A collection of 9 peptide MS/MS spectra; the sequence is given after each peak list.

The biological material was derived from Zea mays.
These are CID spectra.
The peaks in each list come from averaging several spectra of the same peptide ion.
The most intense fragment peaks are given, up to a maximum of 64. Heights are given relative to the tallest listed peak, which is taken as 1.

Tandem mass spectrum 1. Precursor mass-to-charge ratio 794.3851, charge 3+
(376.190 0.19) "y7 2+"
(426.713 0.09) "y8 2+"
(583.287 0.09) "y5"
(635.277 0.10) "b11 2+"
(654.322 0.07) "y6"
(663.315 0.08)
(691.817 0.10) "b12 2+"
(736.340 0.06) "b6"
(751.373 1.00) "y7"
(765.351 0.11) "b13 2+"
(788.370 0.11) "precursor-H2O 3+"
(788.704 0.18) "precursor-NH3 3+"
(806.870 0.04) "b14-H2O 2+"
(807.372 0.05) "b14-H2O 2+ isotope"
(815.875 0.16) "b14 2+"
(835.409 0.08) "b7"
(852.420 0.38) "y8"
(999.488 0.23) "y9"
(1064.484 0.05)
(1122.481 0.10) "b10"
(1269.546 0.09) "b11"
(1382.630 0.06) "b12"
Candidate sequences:
  KESYDLVDGDFLFTPAGDVHR (prob. 90%)
Mods: none
Backbone bonds with an ion: 9 of 20

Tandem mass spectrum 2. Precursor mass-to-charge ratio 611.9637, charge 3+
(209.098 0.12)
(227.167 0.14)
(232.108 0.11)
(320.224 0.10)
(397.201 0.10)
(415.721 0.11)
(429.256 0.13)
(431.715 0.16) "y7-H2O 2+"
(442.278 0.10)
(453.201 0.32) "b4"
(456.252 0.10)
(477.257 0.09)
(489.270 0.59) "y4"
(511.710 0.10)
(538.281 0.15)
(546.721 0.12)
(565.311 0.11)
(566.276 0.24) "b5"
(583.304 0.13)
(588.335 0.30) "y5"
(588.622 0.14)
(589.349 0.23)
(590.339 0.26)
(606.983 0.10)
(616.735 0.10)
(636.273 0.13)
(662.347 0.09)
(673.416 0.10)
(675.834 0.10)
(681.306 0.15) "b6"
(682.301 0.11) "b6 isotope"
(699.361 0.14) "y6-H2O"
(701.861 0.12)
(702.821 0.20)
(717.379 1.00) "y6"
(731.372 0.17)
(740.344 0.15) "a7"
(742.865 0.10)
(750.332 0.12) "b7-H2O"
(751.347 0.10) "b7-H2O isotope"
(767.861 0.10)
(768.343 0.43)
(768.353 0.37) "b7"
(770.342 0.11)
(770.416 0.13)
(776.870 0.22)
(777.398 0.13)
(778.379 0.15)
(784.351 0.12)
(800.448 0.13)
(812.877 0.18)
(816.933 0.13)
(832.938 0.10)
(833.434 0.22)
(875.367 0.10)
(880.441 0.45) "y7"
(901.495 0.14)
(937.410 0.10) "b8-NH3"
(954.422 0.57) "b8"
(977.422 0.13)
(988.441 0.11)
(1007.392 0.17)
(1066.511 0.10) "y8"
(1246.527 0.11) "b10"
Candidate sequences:
  HESVLN(+0.98)SWYEVSNLR (prob. 99%)
Mods: deamidation on N6
Backbone bonds with an ion: 8 of 14

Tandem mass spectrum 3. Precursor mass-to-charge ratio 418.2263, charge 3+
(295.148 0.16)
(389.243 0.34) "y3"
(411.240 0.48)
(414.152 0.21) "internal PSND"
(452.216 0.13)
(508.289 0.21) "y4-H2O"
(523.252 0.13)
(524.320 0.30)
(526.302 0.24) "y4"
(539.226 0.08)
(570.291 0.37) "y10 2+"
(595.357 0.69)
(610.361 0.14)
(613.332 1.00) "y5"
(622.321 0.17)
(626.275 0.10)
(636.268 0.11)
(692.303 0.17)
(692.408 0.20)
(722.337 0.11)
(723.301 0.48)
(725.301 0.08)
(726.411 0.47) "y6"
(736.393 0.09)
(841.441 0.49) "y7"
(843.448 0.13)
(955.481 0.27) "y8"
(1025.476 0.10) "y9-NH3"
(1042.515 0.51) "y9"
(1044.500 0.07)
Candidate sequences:
  IPSNDLSHTIR (prob. 99%)
Mods: none
Backbone bonds with an ion: 8 of 10

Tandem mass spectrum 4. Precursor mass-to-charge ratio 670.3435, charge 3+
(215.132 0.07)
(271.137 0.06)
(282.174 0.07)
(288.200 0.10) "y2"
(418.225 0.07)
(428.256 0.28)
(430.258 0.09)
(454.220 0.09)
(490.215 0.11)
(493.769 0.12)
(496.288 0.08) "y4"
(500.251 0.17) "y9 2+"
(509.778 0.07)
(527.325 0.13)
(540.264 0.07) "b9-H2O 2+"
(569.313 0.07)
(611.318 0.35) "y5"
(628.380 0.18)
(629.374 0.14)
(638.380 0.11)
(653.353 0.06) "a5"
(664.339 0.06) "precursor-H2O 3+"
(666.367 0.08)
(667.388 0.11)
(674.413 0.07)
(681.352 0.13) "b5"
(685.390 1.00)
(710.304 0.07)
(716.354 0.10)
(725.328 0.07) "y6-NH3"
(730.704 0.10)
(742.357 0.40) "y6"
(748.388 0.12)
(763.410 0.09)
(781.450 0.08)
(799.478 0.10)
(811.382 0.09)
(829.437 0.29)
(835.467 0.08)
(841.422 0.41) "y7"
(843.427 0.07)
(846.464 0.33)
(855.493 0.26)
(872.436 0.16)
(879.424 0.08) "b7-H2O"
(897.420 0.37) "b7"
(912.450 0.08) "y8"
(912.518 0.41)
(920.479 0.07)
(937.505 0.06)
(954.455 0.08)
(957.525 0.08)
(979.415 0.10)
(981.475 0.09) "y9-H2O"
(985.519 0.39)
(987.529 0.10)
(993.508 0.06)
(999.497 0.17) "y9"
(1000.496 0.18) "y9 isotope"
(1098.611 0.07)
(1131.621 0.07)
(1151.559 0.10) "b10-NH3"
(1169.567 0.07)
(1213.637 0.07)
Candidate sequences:
  KYEFLESISAVMDAHLR (prob. 99%)
Mods: none
Backbone bonds with an ion: 9 of 16

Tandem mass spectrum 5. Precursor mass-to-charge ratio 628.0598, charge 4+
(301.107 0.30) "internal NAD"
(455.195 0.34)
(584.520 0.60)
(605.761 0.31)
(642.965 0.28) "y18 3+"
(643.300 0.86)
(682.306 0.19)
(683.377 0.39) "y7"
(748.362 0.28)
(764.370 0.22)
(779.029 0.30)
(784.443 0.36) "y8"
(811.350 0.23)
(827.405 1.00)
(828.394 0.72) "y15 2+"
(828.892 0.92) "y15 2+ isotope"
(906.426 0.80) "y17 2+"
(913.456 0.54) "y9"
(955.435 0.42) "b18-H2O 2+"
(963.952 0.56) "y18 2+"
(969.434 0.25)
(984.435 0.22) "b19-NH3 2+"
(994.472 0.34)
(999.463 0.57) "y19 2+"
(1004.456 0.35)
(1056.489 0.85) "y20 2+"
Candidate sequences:
  GVQLNADGVETHLMMETTGHGALK (prob. 90%)
Mods: none
Backbone bonds with an ion: 8 of 23

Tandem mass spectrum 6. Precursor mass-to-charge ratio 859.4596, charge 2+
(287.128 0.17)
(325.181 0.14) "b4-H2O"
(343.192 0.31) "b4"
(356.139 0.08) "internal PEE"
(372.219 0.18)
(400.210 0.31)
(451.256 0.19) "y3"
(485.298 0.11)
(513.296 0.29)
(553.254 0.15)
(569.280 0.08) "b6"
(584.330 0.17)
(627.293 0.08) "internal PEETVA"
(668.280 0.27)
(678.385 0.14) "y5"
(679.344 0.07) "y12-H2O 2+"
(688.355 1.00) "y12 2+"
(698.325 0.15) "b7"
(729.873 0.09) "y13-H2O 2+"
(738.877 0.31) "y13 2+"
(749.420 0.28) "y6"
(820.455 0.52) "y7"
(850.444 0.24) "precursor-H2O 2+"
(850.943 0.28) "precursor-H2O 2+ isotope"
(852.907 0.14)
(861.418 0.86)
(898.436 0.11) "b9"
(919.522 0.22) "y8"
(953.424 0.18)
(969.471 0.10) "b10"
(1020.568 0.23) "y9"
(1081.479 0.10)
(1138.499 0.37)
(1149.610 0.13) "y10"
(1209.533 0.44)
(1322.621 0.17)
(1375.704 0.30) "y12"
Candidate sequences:
  LGATPEETVAAQVLYR (prob. 99%)
Mods: none
Backbone bonds with an ion: 9 of 15

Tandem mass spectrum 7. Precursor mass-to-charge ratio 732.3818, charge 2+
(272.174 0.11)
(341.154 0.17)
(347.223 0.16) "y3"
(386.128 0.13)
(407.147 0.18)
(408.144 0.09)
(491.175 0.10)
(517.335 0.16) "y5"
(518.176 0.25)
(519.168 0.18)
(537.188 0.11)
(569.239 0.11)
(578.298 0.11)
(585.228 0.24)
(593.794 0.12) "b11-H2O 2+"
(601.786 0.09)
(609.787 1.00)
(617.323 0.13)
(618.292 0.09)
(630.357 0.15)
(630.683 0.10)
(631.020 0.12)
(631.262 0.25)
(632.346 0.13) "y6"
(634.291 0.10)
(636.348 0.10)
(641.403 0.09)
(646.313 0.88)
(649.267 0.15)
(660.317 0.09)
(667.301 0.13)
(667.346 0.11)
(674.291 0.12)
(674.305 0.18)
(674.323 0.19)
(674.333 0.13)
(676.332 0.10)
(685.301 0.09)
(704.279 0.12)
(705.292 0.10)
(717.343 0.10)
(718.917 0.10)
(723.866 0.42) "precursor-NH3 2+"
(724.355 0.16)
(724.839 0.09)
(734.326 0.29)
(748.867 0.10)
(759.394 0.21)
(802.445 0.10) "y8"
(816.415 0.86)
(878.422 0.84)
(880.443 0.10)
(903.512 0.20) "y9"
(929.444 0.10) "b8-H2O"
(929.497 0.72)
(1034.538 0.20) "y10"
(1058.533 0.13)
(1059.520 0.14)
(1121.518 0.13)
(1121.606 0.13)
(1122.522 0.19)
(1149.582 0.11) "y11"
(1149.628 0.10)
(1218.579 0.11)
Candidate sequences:
  KWDMTGLDAVSLK (prob. 90%)
Mods: none
Backbone bonds with an ion: 7 of 12

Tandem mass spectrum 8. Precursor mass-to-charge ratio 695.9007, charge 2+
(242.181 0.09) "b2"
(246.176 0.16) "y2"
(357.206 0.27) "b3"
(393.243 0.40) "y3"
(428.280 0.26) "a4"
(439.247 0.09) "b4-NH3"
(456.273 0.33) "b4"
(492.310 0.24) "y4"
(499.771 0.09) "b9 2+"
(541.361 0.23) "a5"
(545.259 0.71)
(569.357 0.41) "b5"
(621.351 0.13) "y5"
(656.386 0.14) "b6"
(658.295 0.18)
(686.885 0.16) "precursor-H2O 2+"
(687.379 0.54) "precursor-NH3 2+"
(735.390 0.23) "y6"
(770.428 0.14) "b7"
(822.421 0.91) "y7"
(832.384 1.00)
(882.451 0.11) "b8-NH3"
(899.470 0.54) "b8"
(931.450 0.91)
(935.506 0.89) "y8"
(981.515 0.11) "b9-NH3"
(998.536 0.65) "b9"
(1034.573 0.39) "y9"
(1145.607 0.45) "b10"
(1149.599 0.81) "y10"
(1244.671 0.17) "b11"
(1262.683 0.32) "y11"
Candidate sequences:
  KLDVLSNEVFVK (prob. 99%)
Mods: none
Backbone bonds with an ion: 11 of 11

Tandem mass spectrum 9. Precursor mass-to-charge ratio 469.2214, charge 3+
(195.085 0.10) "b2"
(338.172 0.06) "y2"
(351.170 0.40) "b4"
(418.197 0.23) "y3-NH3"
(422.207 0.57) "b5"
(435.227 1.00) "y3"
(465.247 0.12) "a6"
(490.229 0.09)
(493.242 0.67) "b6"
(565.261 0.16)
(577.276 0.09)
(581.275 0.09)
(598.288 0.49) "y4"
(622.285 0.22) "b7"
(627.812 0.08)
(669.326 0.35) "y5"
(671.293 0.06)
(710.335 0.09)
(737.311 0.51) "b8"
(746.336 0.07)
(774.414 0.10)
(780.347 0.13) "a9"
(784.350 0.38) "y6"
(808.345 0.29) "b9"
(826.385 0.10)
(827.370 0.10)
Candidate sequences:
  HGGVAAEDAYPYR (prob. 99%)
Mods: none
Backbone bonds with an ion: 9 of 12